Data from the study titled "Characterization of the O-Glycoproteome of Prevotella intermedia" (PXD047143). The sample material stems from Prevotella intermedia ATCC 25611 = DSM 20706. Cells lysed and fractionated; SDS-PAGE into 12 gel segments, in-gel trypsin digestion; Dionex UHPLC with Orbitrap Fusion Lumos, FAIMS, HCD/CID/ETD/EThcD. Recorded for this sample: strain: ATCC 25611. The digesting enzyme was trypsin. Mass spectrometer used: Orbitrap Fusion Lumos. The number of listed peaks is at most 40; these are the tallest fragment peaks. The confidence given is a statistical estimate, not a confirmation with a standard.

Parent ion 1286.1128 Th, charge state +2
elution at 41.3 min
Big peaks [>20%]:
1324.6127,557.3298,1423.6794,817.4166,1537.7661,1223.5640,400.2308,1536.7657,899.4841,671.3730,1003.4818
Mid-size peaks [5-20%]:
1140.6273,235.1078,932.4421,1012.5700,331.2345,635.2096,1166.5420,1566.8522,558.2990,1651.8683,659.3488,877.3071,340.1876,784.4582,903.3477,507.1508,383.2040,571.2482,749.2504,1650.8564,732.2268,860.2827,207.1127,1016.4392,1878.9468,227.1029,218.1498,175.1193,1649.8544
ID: M(+31.99)DNNQNQQGQQLQIDLNPEIAK (highly likely)
Mods: dioxidation on M1 | Error: +3.1 ppm | Intensity explained: 34% | Measured neutral mass: 2570.211 Da | Stretches of unproven order: M1-N4, G9-L12, P18-E19, A21-K22
Peak annotations:
* 218.1498 = y2
* 331.2345 = y3
* 557.3298 = y5
* 671.3730 = y6
* 784.4582 = y7
* 899.4841 = y8
* 1012.5700 = y9
* 1140.6273 = y10
* 1566.8522 = y14
* 507.1508 = b4
* 635.2096 = b5
* 749.2504 = b6
* 877.3071 = b7
* 732.2268 = b6-NH3
* 860.2827 = b7-NH3
* 340.1876 = PEI internal